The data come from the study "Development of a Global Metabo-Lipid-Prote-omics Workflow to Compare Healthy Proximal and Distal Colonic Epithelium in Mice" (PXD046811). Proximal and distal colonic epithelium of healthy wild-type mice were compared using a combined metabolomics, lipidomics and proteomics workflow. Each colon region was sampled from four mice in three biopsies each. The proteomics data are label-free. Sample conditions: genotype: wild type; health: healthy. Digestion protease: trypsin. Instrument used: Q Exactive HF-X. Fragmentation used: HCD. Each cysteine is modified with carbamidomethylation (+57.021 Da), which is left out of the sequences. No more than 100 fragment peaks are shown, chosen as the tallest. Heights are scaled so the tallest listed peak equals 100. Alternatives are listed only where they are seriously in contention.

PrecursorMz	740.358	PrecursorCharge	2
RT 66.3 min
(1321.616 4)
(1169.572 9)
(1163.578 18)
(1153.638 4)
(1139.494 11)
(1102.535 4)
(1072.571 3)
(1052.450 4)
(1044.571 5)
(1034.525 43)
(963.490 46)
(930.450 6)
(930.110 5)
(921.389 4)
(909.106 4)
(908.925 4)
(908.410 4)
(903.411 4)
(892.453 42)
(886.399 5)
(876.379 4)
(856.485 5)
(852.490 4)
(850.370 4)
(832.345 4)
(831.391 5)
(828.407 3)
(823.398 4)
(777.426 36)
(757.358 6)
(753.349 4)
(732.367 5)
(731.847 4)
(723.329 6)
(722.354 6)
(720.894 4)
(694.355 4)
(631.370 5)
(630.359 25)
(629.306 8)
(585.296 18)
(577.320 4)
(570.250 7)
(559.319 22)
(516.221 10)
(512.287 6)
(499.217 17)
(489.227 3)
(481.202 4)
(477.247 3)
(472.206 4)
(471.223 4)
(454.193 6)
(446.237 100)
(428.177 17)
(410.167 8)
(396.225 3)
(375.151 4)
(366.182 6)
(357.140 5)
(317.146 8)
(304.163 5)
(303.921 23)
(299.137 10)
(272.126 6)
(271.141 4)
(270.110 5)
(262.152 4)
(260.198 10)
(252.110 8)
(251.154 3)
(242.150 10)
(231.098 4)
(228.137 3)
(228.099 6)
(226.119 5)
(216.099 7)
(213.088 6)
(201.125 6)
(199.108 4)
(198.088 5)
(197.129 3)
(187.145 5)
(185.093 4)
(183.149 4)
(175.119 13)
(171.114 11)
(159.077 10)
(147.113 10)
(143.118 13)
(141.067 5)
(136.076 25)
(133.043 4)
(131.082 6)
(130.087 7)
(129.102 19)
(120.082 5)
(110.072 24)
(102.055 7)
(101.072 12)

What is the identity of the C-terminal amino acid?
The residue is arginine (R).

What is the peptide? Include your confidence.
ASGTEAADFALPSSR - firm

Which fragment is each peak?
- 102.055: immonium E
- 120.082: immonium F
- 131.082: a2
- 141.067: b2-H2O
- 159.077: b2
- 175.119: y1
- 185.093: internal PS
- 198.088: b3-H2O
- 213.088: internal TE-H2O
- 216.099: b3
- 231.098: internal TE
- 262.152: y2
- 272.126: internal EAA
- 299.137: b4-H2O
- 317.146: b4
- 375.151: internal SGTE
- 428.177: b5-H2O
- 446.237: y4
- 499.217: b6-H2O
- 559.319: y5
- 570.250: b7-H2O
- 630.359: y6
- 731.847: precursor-NH3^2
- 777.426: y7
- 832.345: b9-H2O
- 850.370: b9
- 892.453: y8
- 921.389: b10
- 963.490: y9
- 1034.525: y10
- 1163.578: y11

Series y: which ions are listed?
y1, y2, y4, y5, y6, y7, y8, y9, y10 and y11.

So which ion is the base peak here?
The signal at m/z 446.237 corresponds to y4, namely the last 4 residues (PSSR), charge 1+.

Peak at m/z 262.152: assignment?
Peak at m/z 262.152, assigned y2: the last 2 residues (SR), charge 1+.

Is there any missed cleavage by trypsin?
None present.